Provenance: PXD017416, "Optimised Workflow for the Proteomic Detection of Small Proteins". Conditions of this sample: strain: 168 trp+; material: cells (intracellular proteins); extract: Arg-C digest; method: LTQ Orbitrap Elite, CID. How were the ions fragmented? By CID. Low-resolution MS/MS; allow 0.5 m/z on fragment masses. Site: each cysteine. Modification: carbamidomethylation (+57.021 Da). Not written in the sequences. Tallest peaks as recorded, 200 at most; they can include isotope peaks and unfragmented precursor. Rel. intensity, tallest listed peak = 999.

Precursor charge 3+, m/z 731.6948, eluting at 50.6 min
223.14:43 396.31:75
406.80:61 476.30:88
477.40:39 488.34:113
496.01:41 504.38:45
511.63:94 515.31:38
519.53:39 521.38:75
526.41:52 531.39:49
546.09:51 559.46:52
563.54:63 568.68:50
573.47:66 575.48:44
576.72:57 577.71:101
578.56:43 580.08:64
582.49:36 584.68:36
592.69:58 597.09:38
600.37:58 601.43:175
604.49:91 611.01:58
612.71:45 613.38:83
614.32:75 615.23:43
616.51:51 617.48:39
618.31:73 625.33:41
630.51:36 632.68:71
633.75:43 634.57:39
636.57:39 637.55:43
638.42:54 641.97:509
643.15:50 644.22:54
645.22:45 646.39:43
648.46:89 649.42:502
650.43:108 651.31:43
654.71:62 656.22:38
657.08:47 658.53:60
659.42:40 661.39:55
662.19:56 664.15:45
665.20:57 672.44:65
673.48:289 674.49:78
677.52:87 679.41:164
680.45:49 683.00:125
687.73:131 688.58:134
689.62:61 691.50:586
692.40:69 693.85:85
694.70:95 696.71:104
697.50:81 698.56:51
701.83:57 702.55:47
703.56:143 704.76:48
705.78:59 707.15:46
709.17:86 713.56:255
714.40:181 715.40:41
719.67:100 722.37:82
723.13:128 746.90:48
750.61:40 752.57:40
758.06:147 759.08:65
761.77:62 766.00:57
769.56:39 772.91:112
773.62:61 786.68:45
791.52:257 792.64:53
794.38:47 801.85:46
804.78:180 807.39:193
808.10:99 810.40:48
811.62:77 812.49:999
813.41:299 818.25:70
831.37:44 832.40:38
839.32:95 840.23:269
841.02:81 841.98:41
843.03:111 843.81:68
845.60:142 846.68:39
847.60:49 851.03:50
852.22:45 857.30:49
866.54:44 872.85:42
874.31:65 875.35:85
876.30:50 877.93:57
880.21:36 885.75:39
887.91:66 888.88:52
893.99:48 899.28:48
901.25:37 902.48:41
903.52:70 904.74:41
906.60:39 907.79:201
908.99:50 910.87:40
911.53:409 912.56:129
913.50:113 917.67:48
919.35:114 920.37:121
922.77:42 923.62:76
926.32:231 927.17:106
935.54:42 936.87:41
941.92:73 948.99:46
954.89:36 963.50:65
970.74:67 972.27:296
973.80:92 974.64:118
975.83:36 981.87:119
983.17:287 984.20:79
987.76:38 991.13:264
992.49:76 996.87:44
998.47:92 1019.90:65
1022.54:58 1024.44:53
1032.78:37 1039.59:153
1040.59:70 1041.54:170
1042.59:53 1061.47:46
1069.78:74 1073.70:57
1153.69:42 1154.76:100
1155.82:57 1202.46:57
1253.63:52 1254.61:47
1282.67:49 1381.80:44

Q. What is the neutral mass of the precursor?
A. 2192.063 Da, obtained as 3 × (m/z − 1.00728).

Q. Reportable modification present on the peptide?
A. The answer is no.

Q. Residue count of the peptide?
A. 18 residues in total.

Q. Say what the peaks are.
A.
- a2, 223.14
- b11^2+, 641.97
- y5, 649.42
- y5 M+1, 650.43
- b6, 679.41
- b6 M+1, 680.45
- b12^2+, 691.50
- y11^2+, 693.85
- y12^2+, 758.06
- b13^2+, 772.91
- b7 or y13^2+, 807.39
- y6, 812.49
- y6 M+1, 813.41
- y14^2+, 843.03
- y15^2+, 907.79
- y7, 911.53
- y7 M+1, 912.56
- y16^2+, 972.27
- y8, 1039.59
- y8 M+1, 1040.59
- b9, 1041.54
- b9 M+1, 1042.59
- b10, 1154.76
- b10 M+1, 1155.82
- b11, 1282.67
- b12, 1381.80

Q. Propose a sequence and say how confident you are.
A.
1) SYEEAVKYALQVYPEEFK, very strong, 99%